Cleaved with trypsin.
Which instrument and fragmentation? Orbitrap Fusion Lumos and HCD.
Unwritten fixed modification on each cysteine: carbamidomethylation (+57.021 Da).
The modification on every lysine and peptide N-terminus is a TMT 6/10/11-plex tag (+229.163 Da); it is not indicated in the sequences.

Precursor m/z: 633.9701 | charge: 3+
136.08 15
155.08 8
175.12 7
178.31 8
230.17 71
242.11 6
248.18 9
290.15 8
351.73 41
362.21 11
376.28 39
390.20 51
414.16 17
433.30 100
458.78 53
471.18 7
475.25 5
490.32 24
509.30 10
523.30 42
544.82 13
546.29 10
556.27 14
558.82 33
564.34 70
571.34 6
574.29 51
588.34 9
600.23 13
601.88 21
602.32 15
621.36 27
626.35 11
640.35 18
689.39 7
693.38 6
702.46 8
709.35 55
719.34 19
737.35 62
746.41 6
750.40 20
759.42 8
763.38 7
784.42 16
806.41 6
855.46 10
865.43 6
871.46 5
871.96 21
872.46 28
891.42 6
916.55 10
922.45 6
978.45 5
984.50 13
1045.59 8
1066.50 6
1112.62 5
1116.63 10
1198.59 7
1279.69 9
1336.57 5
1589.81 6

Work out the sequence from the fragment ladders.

Precursor (3+) at m/z 633.9701: neutral mass 1898.888 Da.

Beginning at water plus a proton (19.018), read the y ions from the C-terminus:
y1 376.28: +357.26 = K(+229.16)
y2 433.30: +57.02 = G
y3 564.34: +131.04 = M
y4 693.38: +129.04 = E
y5 750.40: +57.02 = G
y6 865.43: +115.03 = D
y7 922.45: +57.02 = G
y9 1066.50: +144.05 = a gap that may be G + S (this step gives no order)
The last y ion falls 833.40 short of MH+, which corresponds to an unassigned stretch

b ladder from the N-terminus, baseline proton = 1.007:
b1 390.20: +389.19 = C(+57.02) with the terminal +229.16
b3 574.29: +184.09 = a gap that may be P + S (this step gives no order)
b4 737.35: +163.06 = Y
b6 891.42: +154.07 = a gap that may be G + P (this step gives no order)
b7 978.45: +87.03 = S
b 1336.57: +358.12 = an unassigned stretch
Mass difference, last b ion to MH+ minus H2O: 545.32 = an unassigned stretch

Between the cleavages of b 737.35 and y 1066.50, by the precursor mass: 97.05 = P
Between the cleavages of b 891.42 and y 1066.50, by the precursor mass: 57.02 = G

Result: C<gap 184.09>YPGSGDGEMGK, incomplete where a mass is shown.

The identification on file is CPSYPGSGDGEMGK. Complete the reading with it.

184.09 Da is PS, whose residues add up to 184.085.
Total: 1898.891 Da calculated, 1898.888 Da from the precursor.

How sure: 99%
Fragment assignments:
- imm Y, 136.08
- int(PG), 155.08
- tag ion, 230.17
- int(PGS), 242.11
- a1, 362.21
- y1, 376.28
- b1, 390.20
- int(PGSGD), 414.16
- y2, 433.30
- int(PGSGDG), 471.18
- a3, 546.29
- b3-H2O, 556.27
- y3, 564.34
- b3, 574.29
- y4, 693.38
- a4, 709.35
- b4-H2O, 719.34
- b4, 737.35
- y5, 750.40
- y6, 865.43
- b6, 891.42
- y7, 922.45
- b7, 978.45
- y9, 1066.50
- b11, 1336.57
Likely interfering peptide: KDVDEAYMNK (3+, m/z 634.02): y2 490.32, y3 621.36, b2 702.46, y4 784.42, y5 855.46, b4 916.55, y6 984.50, b5 1045.59, b6 1116.63, y8 1198.59, b7 1279.69